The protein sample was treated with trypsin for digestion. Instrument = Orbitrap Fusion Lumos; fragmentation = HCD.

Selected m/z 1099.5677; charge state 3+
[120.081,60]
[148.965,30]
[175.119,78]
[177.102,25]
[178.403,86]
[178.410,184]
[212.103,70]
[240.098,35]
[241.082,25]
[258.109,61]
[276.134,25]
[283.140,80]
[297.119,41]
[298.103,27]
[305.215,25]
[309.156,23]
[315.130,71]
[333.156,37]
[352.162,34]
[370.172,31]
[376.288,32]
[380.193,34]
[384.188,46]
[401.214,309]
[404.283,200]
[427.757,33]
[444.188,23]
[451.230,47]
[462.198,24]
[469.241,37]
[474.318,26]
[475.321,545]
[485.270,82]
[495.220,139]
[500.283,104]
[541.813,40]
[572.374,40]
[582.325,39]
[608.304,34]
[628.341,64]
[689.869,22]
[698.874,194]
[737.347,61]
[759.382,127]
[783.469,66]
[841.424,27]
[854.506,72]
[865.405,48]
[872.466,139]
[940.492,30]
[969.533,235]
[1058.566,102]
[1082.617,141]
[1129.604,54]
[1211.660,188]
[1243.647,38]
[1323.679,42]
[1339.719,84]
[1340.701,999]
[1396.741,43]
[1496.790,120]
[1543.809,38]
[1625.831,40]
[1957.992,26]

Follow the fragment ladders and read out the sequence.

Charge 3+ and m/z 1099.5677 put the neutral mass of the precursor at 3295.681 Da.

y ladder as read from the C-terminus, with water plus a proton (19.018) as the base:
y1 175.119: +156.101 = R
y3 401.214: +226.095 = maybe E + P; order not shown
y4 500.283: +99.069 = V
y5 628.341: +128.058 = Q
y6 759.382: +131.041 = M
y7 872.466: +113.084 = L/I
y9 1058.566: +186.100 = maybe S + V; order not shown
y10 1129.604: +71.038 = A
y11 1243.647: +114.043 = N
y12 1340.701: +97.054 = P
y? 1496.790: +156.089 = maybe R, or G + V; order not shown
y? 1625.831: +129.041 = E
y? 1957.992: +332.161 = unidentified residues
From the final y ion to the whole peptide (MH+): 1338.70 = unidentified residues

Take a proton (1.007) as the start and read the b series from the N-terminus:
b1 404.283: +403.276 = V with the terminal +304.21
b2 475.321: +71.038 = A
b3 572.374: +97.053 = P
b5 783.469: +211.095 = maybe N + P; order not shown
b6 854.506: +71.037 = A
b7 969.533: +115.027 = D
b8 1082.617: +113.084 = L/I
b9 1211.660: +129.043 = E
b10 1339.719: +128.059 = Q
b11 1396.741: +57.022 = G
b12 1543.809: +147.068 = F

b 1543.809 plus y 1625.831 differs from the neutral mass plus two protons by 128.06 = Q

That gives [+304.2071]-VAP{211.095}ADLEQGFQE{156.089}PNA{186.100}LMQV{226.095}R; these steps do not settle the rest. L stands for leucine or isoleucine, which have the same mass.

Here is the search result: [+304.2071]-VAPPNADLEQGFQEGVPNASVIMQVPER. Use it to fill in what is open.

- PN: calculated 211.096, observed 211.095
- GV: calculated 156.090, observed 156.089
- SV: calculated 186.100, observed 186.100
- PE: calculated 226.095, observed 226.095
The peptide's calculated mass is 3295.683 Da.

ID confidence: 0.99
Peak identities:
1340.70  y12
475.32  b2
401.21  y3
969.53  b7
404.28  b1
1211.66  b9
1082.62  b8
495.22  internal PPNAD
872.47  y7
759.38  y6
1496.79  y14
500.28  y4
1058.57  y9
1339.72  b10
283.14  internal PNA
175.12  y1
854.51  b6
315.13  internal EQG
212.10  internal PN
783.47  b5
628.34  y5
258.11  internal EQ
120.08  imm. F
1129.60  y10
384.19  y3-NH3
1396.74  b11
1323.68  y12-NH3
297.12  internal EQG-H2O
1625.83  y15
572.37  b3
582.33  internal PNASVI
1243.65  y11
1543.81  b12
469.24  internal PNASV
333.16  internal QGF
240.10  internal EQ-H2O
608.30  internal PPNADL
380.19  y6^2+
376.29  a1
370.17  internal PNAS
1957.99  y18
305.22  whole tag
276.13  internal FQ
462.20  internal EQGF
309.16  internal PPN